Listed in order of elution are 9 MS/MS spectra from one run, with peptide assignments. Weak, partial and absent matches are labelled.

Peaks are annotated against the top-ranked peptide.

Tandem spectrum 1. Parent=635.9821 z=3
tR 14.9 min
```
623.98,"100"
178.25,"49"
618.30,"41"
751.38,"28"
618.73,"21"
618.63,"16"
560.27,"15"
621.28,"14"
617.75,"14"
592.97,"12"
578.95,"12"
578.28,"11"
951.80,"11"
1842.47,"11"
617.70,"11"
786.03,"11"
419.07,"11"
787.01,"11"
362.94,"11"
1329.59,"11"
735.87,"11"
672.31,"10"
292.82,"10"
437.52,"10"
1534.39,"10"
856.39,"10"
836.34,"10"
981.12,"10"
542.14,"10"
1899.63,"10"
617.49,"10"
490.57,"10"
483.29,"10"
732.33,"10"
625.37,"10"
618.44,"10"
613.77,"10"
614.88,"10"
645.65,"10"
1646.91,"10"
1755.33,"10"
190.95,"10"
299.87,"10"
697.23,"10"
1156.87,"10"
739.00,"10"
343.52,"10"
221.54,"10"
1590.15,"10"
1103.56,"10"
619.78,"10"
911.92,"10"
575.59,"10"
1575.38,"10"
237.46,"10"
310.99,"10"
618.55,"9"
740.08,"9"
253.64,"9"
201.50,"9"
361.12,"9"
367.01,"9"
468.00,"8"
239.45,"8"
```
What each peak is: nothing assigned
Call: unidentified
Neutral mass: 1904.924 Da

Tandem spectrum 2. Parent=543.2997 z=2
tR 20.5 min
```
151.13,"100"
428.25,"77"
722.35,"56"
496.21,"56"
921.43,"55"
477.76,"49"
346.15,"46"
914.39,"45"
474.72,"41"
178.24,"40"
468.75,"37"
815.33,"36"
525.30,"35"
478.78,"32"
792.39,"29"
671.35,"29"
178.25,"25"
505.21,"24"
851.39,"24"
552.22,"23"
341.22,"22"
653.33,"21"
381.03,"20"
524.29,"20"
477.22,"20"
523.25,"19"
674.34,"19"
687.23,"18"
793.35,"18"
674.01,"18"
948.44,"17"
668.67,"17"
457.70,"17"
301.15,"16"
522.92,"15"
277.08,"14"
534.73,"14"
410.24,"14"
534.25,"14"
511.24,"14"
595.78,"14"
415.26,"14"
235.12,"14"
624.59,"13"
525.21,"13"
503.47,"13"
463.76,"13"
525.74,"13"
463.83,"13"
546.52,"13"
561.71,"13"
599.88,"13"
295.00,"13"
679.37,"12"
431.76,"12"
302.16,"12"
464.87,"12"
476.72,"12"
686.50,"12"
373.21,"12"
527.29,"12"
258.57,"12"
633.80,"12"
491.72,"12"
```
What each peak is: nothing assigned
Call: no peptide assigned
Neutral mass: 1084.585 Da
Seems to contain ions of: TAVKNDYEM(ox), charge 2, m/z 543.74; its peaks: 687.23 [y5]; 792.39 [b7]; 815.33 [y6]; 914.39 [y7]; 921.43 [b8]

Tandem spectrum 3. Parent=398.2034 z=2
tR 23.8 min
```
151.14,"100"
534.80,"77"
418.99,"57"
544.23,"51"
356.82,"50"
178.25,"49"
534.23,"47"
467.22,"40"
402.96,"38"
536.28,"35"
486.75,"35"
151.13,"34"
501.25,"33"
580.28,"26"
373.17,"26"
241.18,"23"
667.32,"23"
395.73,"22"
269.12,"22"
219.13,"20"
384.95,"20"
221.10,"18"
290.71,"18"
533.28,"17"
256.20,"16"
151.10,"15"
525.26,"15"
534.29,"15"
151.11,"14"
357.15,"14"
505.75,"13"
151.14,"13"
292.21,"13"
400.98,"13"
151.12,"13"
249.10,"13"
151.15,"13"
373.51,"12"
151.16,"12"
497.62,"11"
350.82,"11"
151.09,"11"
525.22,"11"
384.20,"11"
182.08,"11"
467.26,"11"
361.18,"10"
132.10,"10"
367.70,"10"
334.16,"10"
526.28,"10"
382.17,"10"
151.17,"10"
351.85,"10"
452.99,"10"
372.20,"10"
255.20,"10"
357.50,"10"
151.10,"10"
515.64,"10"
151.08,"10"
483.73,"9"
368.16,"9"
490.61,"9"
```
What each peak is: nothing assigned
Call: none found
Neutral mass: 794.392 Da

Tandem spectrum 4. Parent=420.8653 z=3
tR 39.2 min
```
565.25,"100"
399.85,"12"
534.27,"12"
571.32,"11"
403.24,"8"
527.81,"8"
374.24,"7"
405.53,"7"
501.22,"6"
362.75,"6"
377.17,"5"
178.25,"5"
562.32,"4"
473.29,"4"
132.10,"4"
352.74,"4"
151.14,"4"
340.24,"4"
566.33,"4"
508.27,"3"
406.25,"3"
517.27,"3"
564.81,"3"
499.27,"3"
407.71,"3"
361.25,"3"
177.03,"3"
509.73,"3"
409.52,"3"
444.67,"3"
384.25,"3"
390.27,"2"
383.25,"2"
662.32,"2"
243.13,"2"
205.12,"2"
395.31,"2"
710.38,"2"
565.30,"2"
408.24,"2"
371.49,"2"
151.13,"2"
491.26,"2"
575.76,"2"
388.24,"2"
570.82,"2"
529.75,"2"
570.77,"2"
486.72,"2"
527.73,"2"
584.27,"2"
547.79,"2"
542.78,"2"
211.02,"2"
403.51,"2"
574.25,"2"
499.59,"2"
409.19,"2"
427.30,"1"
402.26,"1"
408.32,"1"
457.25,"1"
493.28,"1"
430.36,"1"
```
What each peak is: nothing assigned
Call: none found
Neutral mass: 1259.574 Da

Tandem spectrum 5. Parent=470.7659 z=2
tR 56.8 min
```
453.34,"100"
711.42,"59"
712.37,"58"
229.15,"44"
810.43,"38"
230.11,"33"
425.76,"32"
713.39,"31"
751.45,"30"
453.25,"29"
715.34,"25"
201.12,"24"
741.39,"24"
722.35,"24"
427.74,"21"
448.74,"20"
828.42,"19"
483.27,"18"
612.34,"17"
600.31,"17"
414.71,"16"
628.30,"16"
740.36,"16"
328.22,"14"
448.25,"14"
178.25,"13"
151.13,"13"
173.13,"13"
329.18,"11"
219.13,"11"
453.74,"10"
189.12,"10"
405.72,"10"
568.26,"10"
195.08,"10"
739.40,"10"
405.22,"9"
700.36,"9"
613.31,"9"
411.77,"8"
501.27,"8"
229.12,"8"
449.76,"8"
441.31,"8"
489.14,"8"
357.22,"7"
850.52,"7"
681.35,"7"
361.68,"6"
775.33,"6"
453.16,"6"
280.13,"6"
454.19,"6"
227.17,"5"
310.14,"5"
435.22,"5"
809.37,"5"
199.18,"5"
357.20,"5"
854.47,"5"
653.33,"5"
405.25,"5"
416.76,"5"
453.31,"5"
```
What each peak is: 229.15 [y2 +PL]; 328.22 [y3 +V]; 711.42 [y6 +VFH]; 230.11 [b2 +TQ]; 329.18 [b3 +V]; 613.31 [b5 +FH]; 712.37 [b6 +V]; 405.22 [b7^2 +P]; 483.27 [int(VFHV)]
Call: TQVFHVPL (confidence 85%)
Explained intensity: 24%; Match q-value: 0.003; Neutral mass: 939.517 Da; Order not shown by the fragments: T1-Q2, F4-H5

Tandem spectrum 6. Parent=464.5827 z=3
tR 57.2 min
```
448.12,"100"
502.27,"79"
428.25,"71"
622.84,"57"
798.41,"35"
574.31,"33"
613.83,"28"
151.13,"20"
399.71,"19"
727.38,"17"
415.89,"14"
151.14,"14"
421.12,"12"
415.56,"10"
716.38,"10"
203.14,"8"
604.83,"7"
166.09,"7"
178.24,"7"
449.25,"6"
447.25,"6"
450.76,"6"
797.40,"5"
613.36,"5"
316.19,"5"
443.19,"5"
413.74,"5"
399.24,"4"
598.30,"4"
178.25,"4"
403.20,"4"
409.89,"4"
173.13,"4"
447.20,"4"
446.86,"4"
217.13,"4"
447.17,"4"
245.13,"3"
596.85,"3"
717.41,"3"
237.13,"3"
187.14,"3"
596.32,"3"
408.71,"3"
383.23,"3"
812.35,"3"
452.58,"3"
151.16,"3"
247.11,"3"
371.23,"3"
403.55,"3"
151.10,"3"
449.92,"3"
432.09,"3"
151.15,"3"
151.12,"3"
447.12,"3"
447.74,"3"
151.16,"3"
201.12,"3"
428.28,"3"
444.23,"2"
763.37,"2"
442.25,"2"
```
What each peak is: nothing assigned
Call: no peptide assigned
Neutral mass: 1390.726 Da

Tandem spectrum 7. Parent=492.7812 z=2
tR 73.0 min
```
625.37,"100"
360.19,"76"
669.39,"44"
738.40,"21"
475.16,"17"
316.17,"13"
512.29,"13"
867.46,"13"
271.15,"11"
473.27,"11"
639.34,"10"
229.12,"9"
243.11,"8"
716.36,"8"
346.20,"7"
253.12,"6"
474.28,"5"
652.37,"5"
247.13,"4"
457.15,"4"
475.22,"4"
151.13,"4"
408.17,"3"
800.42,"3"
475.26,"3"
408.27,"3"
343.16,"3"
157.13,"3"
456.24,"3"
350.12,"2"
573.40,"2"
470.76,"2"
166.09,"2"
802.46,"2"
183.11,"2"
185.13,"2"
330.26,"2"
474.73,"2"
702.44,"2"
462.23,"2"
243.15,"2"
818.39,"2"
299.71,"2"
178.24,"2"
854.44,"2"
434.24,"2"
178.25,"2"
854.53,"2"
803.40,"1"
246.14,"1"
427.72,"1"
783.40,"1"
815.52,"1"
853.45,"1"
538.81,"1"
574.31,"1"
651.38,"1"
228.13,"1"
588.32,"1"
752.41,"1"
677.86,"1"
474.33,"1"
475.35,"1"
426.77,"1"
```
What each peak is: 246.14 [y2 +QV]; 360.19 [y3 +N]; 473.27 [y4 +L]; 669.39 [y6 +PV]; 185.13 [b2 +AL]; 316.17 [b3 +M]; 512.29 [b5 +PV]; 625.37 [b6 +L]; 228.13 [y2-18]; 229.12 [y2-17]; 343.16 [y3-17]; 456.24 [y4-17]; 652.37 [y6-17]; 783.40 [y7-17]; 157.13 [a2]; 243.11 [int(NQ)]
Call: ALMPVLNQV (confidence 99%)
Explained intensity: 62%; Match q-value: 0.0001; Neutral mass: 983.548 Da; Order not shown by the fragments: A1-L2, P4-V5, Q8-V9
Probably mixed in: ALPEDLVEV, charge 2, m/z 492.77; its peaks: 247.13 [y2]; 346.20 [y3]; 574.31 [y5]; 639.34 [b6]; 738.40 [b7]

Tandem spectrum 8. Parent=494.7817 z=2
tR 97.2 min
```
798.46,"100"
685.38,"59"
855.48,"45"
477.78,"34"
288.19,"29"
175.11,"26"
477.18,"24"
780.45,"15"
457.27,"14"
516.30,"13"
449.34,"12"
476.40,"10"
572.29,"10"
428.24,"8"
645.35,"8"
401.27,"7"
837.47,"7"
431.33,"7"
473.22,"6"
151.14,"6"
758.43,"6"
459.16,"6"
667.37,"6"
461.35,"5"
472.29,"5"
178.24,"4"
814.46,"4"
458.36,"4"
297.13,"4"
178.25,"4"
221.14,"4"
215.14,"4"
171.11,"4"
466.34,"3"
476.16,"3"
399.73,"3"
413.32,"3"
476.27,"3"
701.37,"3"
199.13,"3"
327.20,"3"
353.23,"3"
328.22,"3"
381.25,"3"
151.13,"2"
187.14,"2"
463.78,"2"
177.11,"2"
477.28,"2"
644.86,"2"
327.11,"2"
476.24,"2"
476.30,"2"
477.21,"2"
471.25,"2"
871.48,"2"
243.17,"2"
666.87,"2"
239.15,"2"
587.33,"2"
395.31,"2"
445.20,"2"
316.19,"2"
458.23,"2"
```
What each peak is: nothing assigned
Call: no reliable match
Neutral mass: 987.549 Da

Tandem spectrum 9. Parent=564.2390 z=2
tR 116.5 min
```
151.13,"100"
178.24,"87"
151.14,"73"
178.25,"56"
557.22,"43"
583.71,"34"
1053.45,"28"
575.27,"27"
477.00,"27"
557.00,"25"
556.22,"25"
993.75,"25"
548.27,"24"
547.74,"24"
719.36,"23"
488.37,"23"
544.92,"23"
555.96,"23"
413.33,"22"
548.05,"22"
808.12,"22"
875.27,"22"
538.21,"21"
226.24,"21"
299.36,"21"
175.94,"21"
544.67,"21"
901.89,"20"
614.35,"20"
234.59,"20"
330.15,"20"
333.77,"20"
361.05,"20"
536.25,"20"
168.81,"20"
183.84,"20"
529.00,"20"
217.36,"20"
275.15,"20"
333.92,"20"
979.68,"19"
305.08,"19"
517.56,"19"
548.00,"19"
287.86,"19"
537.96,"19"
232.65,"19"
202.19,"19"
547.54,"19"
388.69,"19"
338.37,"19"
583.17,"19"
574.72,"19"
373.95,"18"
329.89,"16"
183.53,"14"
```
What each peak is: nothing assigned
Call: unknown
Neutral mass: 1126.463 Da

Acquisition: Material from Homo sapiens was analysed. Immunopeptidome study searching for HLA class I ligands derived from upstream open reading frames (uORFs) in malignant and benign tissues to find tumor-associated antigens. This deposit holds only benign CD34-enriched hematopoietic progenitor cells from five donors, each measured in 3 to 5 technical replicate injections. Experimental condition: material: CD34-enriched hematopoietic progenitor cells from mobilized blood; clinical group: benign (no hematological malignancy); extract: HLA class I peptides (W6/32 immunoaffinity); method: nano-LC-MS/MS, Orbitrap Fusion Lumos, CID, positive. The workflow contained no protease digestion step. Which fragmentation method? CID.